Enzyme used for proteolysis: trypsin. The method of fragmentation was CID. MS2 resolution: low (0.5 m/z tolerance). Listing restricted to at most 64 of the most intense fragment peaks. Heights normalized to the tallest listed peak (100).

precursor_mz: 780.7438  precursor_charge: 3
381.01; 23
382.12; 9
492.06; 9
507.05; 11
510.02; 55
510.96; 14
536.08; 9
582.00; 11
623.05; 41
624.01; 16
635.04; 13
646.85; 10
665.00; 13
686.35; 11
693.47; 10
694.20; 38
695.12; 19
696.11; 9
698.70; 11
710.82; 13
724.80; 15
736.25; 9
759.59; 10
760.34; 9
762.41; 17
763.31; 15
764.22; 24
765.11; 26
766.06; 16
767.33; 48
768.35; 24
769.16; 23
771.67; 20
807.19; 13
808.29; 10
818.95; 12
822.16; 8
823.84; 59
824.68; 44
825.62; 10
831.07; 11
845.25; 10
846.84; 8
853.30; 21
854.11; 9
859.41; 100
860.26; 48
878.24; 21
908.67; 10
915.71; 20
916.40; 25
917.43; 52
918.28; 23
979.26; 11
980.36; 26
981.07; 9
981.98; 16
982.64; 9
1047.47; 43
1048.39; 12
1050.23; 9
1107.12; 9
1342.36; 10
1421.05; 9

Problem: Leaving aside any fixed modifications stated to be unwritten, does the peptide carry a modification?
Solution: Yes. Present: oxidation on M21.

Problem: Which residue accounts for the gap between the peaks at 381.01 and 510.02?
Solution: Here the gap is 129.01, a match for glutamate (E) with its residue mass of 129.04.

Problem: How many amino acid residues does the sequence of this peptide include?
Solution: A total of 23 residues.

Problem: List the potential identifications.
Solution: FVFLGAGEAGTGIAELIALEM(ox)SK
Chance of being right: 0.99
Lower-ranked matches: n/a

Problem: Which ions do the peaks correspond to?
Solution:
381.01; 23 y3
382.12; 9 unassigned
492.06; 9 y4-H2O
507.05; 11 b4
510.02; 55 y4
510.96; 14 y4+i
536.08; 9 unassigned
582.00; 11 unassigned
623.05; 41 y5
624.01; 16 y5+i
635.04; 13 b6
646.85; 10 unassigned
665.00; 13 unassigned
686.35; 11 unassigned
693.47; 10 unassigned
694.20; 38 y6
695.12; 19 y6+i
696.11; 9 unassigned
698.70; 11 unassigned
710.82; 13 b15^2
724.80; 15 y14^2
736.25; 9 unassigned
759.59; 10 unassigned
760.34; 9 unassigned
762.41; 17 unassigned
763.31; 15 unassigned
764.22; 24 unassigned
765.11; 26 unassigned
766.06; 16 unassigned
767.33; 48 b16^2
768.35; 24 unassigned
769.16; 23 unassigned
771.67; 20 unassigned
807.19; 13 y7
808.29; 10 unassigned
818.95; 12 unassigned
822.16; 8 unassigned
823.84; 59 b17^2
824.68; 44 unassigned
825.62; 10 unassigned
831.07; 11 unassigned
845.25; 10 unassigned
846.84; 8 unassigned
853.30; 21 y17^2
854.11; 9 unassigned
859.41; 100 b18^2
860.26; 48 unassigned
878.24; 21 unassigned
908.67; 10 unassigned
915.71; 20 unassigned
916.40; 25 unassigned
917.43; 52 y19^2
918.28; 23 unassigned
979.26; 11 unassigned
980.36; 26 b20^2
981.07; 9 unassigned
981.98; 16 unassigned
982.64; 9 unassigned
1047.47; 43 y21^2
1048.39; 12 unassigned
1050.23; 9 b11
1107.12; 9 unassigned
1342.36; 10 unassigned
1421.05; 9 unassigned